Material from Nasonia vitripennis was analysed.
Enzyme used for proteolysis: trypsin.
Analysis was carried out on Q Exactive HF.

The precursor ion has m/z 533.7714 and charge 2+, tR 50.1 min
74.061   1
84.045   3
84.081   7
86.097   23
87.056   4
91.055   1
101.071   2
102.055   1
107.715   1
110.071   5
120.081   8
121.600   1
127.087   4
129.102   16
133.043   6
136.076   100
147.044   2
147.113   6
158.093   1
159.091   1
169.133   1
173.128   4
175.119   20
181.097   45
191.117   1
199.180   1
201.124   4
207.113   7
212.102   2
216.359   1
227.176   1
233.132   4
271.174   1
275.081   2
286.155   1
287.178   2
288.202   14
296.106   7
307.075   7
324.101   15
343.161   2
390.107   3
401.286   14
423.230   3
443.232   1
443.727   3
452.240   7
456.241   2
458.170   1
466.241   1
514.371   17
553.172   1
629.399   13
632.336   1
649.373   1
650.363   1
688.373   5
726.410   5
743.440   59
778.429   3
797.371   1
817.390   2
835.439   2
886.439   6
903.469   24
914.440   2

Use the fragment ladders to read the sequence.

A precursor at m/z 533.7714 with charge 2+ means a neutral mass of 1065.528 Da.

y-ion ladder, read starting at the C-terminus, from H2O plus a proton (19.018):
y1 175.119: +156.101 = R
y2 288.202: +113.083 = L/I
y3 401.286: +113.084 = L/I
y4 514.371: +113.085 = L/I
y5 629.399: +115.028 = D
y6 743.440: +114.041 = N
y7 903.469: +160.029 = C(+57.02)
Last y ion to whole peptide (MH+): 163.07 = Y

We read the b series from the N-terminus, starting from a proton (1.007):
b2 324.101: +323.094 = a gap that may be C(+57.02) + Y (this step gives no order)
b4 553.172: +229.071 = a gap that may be D + N (this step gives no order)

The matching peptide is YC[Carbamidomethyl]NDILLR; 1065.528 Da is its calculated mass. The ladders do not distinguish L from I.

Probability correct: 99%
Identified fragments: 86.10 imm L/I, 87.06 imm N, 133.04 imm C(cam), 136.08 imm Y, 158.09 y(1)-NH3, 175.12 y(1), 199.18 IL-CO internal, 227.18 IL internal, 271.17 y(2)-NH3, 275.08 C[Carbamidomethyl]N internal, 288.20 y(2), 296.11 a(2), 324.10 b(2), 343.16 NDI internal, 390.11 C[Carbamidomethyl]ND internal, 401.29 y(3), 443.23 y(7)-H2O 2+, 443.73 y(7)-NH3 2+, 452.24 y(7) 2+, 514.37 y(4), 553.17 b(4), 629.40 y(5), 726.41 y(6)-NH3, 743.44 y(6), 886.44 y(7)-NH3, 903.47 y(7)